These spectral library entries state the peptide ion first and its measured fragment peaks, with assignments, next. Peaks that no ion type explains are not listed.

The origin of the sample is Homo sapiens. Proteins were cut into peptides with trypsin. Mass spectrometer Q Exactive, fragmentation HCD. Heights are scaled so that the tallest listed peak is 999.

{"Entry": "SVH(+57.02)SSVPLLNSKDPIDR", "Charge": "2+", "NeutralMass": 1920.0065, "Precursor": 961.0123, "MZ": [175.1191,282.1197,290.1461,351.1435,363.1774,369.1512,381.1881,440.2270,450.2095,468.2205,483.2561,500.2830,537.2420,555.2521,615.3108,626.3253,636.3104,653.3990,654.3199,743.4036,830.4379,858.9482,859.4521,864.4633,867.9615,944.4811,952.0089,977.5486,1057.5636,1170.6509,1267.7035,1366.7657,1403.7338,1421.7501,1435.7797,1453.7992,1540.8378,1734.9291,1746.9037], "rel": [212,67,15,15,173,12,241,45,76,233,10,918,295,194,62,67,574,11,293,13,46,57,67,33,252,84,135,38,58,13,999,98,41,179,11,139,235,12,66], "assignment": ["y1","int H(+57.02)S","y2","int H(+57.02)SS-H2O","b3-H2O","int H(+57.02)SS","b3","a4","b4-H2O","b4","y4-NH3","y4","b5-H2O","b5","y5","a6","b6-H2O","int PLLNSK","b6","y6","y7","y15-H2O++","y15-NH3++","b8","y15++","y8","prec-H2O++","b9","y9","y10","y11","y12","b13-H2O","b13","y13-H2O","y13","y14","y15","b16"]}
Conf.: 85%